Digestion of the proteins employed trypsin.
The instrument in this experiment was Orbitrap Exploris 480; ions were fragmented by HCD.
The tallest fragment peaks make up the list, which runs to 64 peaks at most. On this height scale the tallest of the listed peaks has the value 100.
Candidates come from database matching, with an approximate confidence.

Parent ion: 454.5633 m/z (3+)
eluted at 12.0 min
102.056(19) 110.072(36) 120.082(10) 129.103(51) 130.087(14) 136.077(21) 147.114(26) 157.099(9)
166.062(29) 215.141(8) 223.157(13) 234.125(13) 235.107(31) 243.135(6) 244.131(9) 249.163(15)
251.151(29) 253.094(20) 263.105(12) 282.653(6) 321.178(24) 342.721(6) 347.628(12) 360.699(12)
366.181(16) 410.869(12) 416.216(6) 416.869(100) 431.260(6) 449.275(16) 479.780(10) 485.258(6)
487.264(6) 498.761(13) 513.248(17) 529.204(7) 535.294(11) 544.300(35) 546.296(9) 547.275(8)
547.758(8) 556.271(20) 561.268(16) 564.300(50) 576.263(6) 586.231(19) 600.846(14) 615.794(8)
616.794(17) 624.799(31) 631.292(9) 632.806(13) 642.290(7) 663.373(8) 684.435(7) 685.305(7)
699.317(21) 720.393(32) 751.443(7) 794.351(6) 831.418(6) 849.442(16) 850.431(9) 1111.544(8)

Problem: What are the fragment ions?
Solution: 147.114 y_1 +K, 321.178 y_3 +SS, 449.275 y_4 +K, 564.300 y_5 +D, 282.653 y_5++, 663.373 y_6 +V, 720.393 y_7 +G, 360.699 y_7++, 849.442 y_8 +E, 498.761 y_9++ +F, 1111.544 y_10 +D, 556.271 y_10++, 624.799 y_11++ +H, 416.869 y_11+++, 251.151 b_2 +IH, 366.181 b_3 +D, 513.248 b_4 +F, 642.290 b_5 +E, 699.317 b_6 +G, 129.103 y_1-H2O, 130.087 y_1-NH3, 431.260 y_4-H2O, 546.296 y_5-H2O, 547.275 y_5-NH3, 831.418 y_8-H2O, 416.216 y_8-H2O++, 547.758 y_10-NH3++, 615.794 y_11-H2O++, 223.157 a_2, 485.258 a_4, 157.099 internal GV, 235.107 internal DF-CO, 244.131 internal DK, 253.094 internal HD, 263.105 internal DF, 529.204 internal HDFE, 102.056 imm(E), 110.072 imm(H), 120.082 imm(F)

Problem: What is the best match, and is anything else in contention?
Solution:
1. IHDFEGVDKSSK: 0.99